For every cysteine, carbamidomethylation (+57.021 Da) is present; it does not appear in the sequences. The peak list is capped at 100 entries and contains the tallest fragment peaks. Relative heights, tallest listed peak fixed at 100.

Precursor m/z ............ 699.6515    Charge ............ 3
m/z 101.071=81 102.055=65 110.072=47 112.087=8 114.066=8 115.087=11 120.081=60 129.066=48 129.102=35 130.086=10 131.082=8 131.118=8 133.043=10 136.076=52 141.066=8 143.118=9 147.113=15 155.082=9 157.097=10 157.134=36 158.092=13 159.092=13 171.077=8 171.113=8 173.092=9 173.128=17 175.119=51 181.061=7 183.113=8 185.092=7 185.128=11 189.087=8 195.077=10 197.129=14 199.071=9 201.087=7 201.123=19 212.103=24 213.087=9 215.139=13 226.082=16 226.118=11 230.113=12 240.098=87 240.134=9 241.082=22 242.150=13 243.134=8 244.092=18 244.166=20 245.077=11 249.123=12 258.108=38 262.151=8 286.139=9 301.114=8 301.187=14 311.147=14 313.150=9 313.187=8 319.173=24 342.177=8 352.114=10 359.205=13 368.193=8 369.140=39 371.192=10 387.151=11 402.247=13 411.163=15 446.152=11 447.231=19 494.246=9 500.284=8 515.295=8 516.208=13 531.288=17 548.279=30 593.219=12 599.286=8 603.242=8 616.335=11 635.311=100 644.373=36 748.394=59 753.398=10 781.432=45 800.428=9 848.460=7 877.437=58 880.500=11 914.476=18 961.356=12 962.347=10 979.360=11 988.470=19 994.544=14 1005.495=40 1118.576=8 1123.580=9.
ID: EQEFSDNELQELSTQGSR
Conf.: near certain
Modified residues: none
Molecular formula: C85H133N25O37
Theoretical neutral mass: 2095.9294 Da
Error: +1.5 ppm
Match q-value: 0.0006
Protein match: Clusterin (Clu, P05371)
Position in protein: 22-39
Precursor neutral mass: 2095.933 Da
Stretches of unproven order: E1-Q2, F4-E8
Peak annotations: {"y1": 175.119, "y2": 262.151, "y3": 319.173, "y4": 447.231, "y5": 548.279, "y6": 635.311, "y7": 748.394, "y8": 877.437, "y9": 1005.495, "y10": 1118.576, "b2": 258.108, "b3": 387.151, "b8": 979.360, "y1-NH3": 158.092, "y9-NH3": 988.470, "y9-H2O++": 494.246, "b2-H2O": 240.098, "b2-NH3": 241.082, "b3-H2O": 369.140, "b4-H2O": 516.208, "b5-H2O": 603.242, "b8-H2O": 961.356, "a1": 102.055, "a2": 230.113, "int(ST-H2O)": 171.077, "int(LS-CO)": 173.128, "int(LS-H2O)": 183.113, "int(ST)": 189.087, "int(LS)": 201.123, "int(EL-CO)": 215.139, "int(NE-H2O)": 226.082, "int(LQ)": 242.150, "int(EL)": 243.134, "int(NE)": 244.092, "int(ELQ)": 371.192, "int(SDNE)": 446.152, "Imm-Q": 101.071, "Imm-R-NH3": 112.087, "Imm-F": 120.081}

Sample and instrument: Species sampled: Rattus norvegicus. Recorded for this sample: method: nanoLC-MS/MS, data-dependent acquisition, label-free. Enzymatic digestion was performed using trypsin.